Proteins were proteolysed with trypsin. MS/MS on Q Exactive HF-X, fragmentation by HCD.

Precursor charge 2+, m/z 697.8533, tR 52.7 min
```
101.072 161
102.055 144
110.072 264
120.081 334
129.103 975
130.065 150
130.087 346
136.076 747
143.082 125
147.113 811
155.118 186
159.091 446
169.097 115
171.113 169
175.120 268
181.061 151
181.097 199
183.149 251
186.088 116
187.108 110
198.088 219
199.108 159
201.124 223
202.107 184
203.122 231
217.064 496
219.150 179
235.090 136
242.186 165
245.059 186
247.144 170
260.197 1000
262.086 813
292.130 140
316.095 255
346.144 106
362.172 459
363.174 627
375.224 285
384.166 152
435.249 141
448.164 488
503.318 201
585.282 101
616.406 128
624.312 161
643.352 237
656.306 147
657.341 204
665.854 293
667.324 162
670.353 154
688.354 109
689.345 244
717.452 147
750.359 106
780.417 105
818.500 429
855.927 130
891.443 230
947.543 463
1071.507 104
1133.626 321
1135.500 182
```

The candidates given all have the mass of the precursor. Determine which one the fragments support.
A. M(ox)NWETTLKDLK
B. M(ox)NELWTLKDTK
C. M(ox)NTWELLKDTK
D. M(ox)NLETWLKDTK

Pick A, M(ox)NWETTLKDLK.

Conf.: confident, 99%
Peak assignments: E immonium 102.06, y1-H2O 129.10, y1-NH3 130.09, y1 147.11, W immonium 159.09, b2-CH4SO 198.09, y2-H2O 242.19, b2-NH3 245.06, y2 260.20, b2 262.09, y3 375.22, b3-CH4SO 384.17, b3 448.16, y4 503.32, y5 616.41, p-CH4SO++ 665.85, p-NH3++ 689.35, y6 717.45, y7 818.50, y8 947.54, b9-CH4SO 1071.51, y9 1133.63, b9 1135.50